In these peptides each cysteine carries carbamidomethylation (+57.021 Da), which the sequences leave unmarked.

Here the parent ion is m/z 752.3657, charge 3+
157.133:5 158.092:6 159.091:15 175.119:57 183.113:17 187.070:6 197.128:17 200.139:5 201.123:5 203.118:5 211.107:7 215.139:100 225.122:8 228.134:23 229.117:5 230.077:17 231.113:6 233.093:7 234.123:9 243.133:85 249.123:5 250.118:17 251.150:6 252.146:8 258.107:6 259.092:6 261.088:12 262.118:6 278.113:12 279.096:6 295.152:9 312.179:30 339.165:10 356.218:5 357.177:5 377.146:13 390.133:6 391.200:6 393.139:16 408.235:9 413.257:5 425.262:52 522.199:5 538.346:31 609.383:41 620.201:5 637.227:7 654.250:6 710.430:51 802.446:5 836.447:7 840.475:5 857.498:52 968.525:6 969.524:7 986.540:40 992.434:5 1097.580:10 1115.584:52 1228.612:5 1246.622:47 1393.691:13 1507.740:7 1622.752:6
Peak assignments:
175.119 → y1
312.179 → y2
425.262 → y3
538.346 → y4
609.383 → y5
710.430 → y6
857.498 → y7
986.540 → y8
1115.584 → y9
1246.622 → y10
1393.691 → y11
1507.740 → y12
1622.752 → y13
243.133 → b2
356.218 → b3
158.092 → y1-NH3
295.152 → y2-NH3
408.235 → y3-NH3
840.475 → y7-NH3
968.525 → y8-H2O
1097.580 → y9-H2O
1228.612 → y10-H2O
225.122 → b2-H2O
992.434 → b8-NH3
215.139 → a2
200.139 → internal LN-CO
228.134 → internal LN
230.077 → internal DN
231.113 → internal FT-H2O
233.093 → internal ME-CO
234.123 → internal NF-CO
249.123 → internal FT
250.118 → internal NY-CO
251.150 → internal LH
259.092 → internal EE
261.088 → internal ME
262.118 → internal NF
278.113 → internal NY
279.096 → internal YD
339.165 → internal ELN-H2O
357.177 → internal ELN
377.146 → internal DNF
390.133 → internal MEE
391.200 → internal LNY
393.139 → internal NYD
522.199 → internal NFME
969.524 → y8-H2O isotope
Peptide: LELNYDNFMEEFTAILHR (prob. 0.99)
Modified residues: none
Molecular formula: C102H151N25O31S
Calculated monoisotopic mass: 2254.0729 Da
Mass error: +1.1 ppm
Cleavages seen: 15 of 17
Neutral mass: 2254.075 Da
Order not shown by the fragments: L1-E2, N4-Y5

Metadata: Organism: Escherichia coli. For digestion, trypsin was used. Fragment spectra were generated by HCD and measured on Q Exactive.